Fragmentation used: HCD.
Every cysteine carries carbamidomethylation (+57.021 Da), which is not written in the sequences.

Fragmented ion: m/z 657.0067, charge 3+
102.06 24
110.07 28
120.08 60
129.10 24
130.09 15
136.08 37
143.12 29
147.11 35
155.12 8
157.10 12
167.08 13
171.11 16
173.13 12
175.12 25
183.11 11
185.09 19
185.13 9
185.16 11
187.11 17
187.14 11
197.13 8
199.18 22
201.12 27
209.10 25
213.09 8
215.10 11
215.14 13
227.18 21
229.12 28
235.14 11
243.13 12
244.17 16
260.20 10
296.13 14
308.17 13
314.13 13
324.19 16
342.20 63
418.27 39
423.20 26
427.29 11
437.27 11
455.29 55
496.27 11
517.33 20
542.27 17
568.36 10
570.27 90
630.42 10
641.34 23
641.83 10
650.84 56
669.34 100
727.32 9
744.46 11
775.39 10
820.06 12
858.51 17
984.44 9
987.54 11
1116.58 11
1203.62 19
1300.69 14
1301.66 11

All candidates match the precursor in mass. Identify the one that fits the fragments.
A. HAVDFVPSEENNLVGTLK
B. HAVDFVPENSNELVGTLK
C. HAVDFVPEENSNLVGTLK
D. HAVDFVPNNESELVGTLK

A

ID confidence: near certain, 99%
Fragment matches:
* 669.34 = b6
* 570.27 = b5
* 120.08 = imm. F
* 650.84 = y12(2+)
* 418.27 = y4
* 147.11 = y1
* 143.12 = int(AV-28)
* 110.07 = imm. H
* 201.12 = y4-17(2+)
* 423.20 = b4
* 209.10 = b2
* 102.06 = imm. E
* 129.10 = y1-18
* 641.34 = a6
* 517.33 = y5
* 1203.62 = y11
* 185.09 = int(PS)
* 542.27 = a5
* 187.11 = int(VD-28)
* 858.51 = y8
* 171.11 = int(AV)
* 130.09 = y1-17
* 296.13 = int(PSE-18)
* 308.17 = b3
* 167.08 = int(PS-18)
* 215.14 = int(TL)
* 314.13 = int(PSE)
* 157.10 = int(VG)
* 1116.58 = y10
* 187.14 = int(TL-28)
* 215.10 = int(VD)
* 987.54 = y9
* 744.46 = y7
* 630.42 = y6
* 641.83 = y12-18(2+)
* 260.20 = y2
* 197.13 = int(VP)